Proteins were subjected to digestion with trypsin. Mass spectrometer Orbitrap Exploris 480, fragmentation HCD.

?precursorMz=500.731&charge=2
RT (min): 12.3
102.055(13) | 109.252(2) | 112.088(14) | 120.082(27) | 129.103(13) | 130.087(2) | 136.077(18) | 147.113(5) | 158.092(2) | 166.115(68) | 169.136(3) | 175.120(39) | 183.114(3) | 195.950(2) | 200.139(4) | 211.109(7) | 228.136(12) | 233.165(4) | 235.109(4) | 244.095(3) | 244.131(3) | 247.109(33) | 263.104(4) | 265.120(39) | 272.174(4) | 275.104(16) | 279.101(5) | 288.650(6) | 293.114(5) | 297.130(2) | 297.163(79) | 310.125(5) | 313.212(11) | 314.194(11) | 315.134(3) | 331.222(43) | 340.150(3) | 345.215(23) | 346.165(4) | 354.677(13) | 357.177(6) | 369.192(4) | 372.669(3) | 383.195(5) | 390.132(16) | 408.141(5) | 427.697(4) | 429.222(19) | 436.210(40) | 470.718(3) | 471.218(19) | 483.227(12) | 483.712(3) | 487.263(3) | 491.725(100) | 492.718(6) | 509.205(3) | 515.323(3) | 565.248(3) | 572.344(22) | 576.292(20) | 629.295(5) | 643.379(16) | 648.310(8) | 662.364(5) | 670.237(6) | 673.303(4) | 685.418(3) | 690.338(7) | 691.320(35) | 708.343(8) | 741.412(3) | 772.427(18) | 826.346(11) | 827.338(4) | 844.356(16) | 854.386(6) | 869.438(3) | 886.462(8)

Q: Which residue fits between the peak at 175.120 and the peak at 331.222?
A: The match is arginine (R): gap 156.102, residue mass 156.101.

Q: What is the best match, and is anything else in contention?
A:
#1 EYDFDRR, probability 98%

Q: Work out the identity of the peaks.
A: 175.12 -> y1 | 331.22 -> y2 | 297.16 -> y4^2+ | 708.34 -> y5 | 354.68 -> y5^2+ | 436.21 -> y6^2+ | 293.11 -> b2 | 408.14 -> b3 | 670.24 -> b5 | 826.35 -> b6 | 158.09 -> y1-NH3 | 313.21 -> y2-H2O | 314.19 -> y2-NH3 | 429.22 -> y3-NH3 | 576.29 -> y4-NH3 | 288.65 -> y4-NH3^2+ | 690.34 -> y5-H2O | 691.32 -> y5-NH3 | 346.17 -> y5-NH3^2+ | 854.39 -> y6-NH3 | 427.70 -> y6-NH3^2+ | 275.10 -> b2-H2O | 390.13 -> b3-H2O | 102.06 -> a1 | 265.12 -> a2 | 491.73 -> p-H2O^2+ | 235.11 -> internal DF-CO | 263.10 -> internal DF | 279.10 -> internal YD | 112.09 -> imm. R-NH3 | 120.08 -> imm. F | 136.08 -> imm. Y

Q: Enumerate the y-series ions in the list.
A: y1, y2, y4, y5 and y6.

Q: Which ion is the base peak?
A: The ion observed at m/z 491.725 is p-H2O^2+. It represents the whole peptide after loss of water.

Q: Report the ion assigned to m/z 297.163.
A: Ion y4^2+ is the peak at m/z 297.163: the last 4 residues (FDRR), charge 2+.